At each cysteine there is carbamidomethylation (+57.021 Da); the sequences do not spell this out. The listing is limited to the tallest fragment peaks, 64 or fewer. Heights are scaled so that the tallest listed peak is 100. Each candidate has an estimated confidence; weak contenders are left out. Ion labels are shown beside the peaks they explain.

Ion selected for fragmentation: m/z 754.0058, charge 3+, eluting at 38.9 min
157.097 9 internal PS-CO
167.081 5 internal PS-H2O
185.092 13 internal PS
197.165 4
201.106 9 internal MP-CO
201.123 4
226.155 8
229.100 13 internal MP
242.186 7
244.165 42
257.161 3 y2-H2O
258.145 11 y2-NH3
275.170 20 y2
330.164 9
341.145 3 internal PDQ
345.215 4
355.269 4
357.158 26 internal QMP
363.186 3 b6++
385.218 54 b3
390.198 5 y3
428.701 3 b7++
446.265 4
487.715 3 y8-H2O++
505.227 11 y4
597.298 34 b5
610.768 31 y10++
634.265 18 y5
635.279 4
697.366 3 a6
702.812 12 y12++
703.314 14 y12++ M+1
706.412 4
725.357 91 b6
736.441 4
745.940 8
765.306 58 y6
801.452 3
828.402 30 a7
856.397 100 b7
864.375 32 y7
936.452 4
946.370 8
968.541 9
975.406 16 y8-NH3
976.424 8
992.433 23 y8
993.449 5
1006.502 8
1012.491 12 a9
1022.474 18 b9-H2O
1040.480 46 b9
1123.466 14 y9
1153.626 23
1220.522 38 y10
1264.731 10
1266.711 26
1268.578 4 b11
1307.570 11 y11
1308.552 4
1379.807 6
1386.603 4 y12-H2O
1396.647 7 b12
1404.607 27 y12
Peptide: RLDPDQMPSPMQVMEDDQK (99%)
Mods: none
Molecular formula: C92H150N26O34S3
Calculated mass: 2258.9970 Da
Precursor error: -0.6 ppm
Matched intensity: 79%
Cleavages seen: 14 of 18
Stretches of unproven order: R1-D3, P4-D5, Q18-K19

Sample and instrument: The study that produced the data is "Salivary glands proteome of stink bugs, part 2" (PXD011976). The analysed material came from Nezara viridula. Salivary glands from four mature females dissected, crushed and sonicated in extraction buffer; reduced, alkylated, cleaned up with a 2D Clean-Up Kit, digested in solution with trypsin; LC-MS/MS on Q Exactive Plus, positive ion mode. Experimental condition: material: salivary glands; sex and stage: mature female; extract: soluble protein extract, trypsin digest. Digestion protease: trypsin. The spectra were recorded on Q Exactive Plus.